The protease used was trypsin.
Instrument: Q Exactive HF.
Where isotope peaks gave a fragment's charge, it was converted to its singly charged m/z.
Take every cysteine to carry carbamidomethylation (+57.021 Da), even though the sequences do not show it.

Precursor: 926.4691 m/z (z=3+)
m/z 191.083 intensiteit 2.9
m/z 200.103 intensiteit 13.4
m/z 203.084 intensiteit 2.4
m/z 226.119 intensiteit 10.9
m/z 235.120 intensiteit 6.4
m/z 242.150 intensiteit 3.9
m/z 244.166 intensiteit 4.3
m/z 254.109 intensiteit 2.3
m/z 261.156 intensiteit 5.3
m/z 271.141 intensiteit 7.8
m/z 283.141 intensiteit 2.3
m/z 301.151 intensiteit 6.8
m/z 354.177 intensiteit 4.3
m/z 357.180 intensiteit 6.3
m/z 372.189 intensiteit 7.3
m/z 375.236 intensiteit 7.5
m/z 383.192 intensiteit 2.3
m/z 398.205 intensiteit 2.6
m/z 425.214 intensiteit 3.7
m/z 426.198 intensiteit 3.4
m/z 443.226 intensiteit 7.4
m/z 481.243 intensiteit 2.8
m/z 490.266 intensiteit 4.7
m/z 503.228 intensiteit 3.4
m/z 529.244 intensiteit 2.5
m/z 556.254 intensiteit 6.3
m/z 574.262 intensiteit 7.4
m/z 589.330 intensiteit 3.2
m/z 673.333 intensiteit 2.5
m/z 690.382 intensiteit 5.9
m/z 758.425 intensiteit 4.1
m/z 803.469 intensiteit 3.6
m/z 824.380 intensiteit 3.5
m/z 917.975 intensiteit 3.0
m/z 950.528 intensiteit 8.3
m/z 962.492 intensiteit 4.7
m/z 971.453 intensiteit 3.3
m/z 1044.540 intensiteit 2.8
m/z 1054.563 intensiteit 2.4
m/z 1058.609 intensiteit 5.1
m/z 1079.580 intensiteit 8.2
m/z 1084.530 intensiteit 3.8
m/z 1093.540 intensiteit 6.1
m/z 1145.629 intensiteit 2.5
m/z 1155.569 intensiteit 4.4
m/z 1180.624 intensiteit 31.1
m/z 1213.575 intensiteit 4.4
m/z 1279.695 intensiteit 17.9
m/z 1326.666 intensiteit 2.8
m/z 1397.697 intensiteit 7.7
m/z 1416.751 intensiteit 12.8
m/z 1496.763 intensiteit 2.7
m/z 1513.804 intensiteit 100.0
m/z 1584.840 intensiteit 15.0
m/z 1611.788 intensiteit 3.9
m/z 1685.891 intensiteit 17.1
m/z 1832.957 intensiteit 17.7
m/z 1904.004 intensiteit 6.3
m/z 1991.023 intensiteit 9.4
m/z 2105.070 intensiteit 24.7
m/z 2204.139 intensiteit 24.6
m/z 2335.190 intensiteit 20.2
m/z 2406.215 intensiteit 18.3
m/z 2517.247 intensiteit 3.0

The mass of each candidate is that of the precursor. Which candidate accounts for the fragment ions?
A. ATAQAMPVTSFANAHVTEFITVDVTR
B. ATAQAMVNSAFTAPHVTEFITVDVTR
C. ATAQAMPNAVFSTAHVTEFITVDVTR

Candidate B. Matched b and y ions stand at 16 for A, 24 for B and 16 for C.

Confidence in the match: firm, 99%
Labelled peaks: 200.103 int(AQ); 203.084 int(AM); 226.119 b3-H2O; 235.120 int(PH); 271.141 int(AQA); 283.141 int(TAQ-H2O); 301.151 int(TAQ); 354.177 b4-H2O; 372.189 b4; 375.236 y3; 425.214 b5-H2O; 426.198 b5-NH3; 443.226 b5; 490.266 y4; 556.254 b6-H2O; 574.262 b6; 589.330 y5; 673.333 b7; 690.382 y6; 803.469 y7; 950.528 y8; 1079.580 y9; 1180.624 y10; 1279.695 y11; 1416.751 y12; 1496.763 y13-NH3; 1513.804 y13; 1584.840 y14; 1685.891 y15; 1832.957 y16; 1904.004 y17; 1991.023 y18; 2105.070 y19; 2204.139 y20; 2335.190 y21; 2406.215 y22; 2517.247 y23-NH3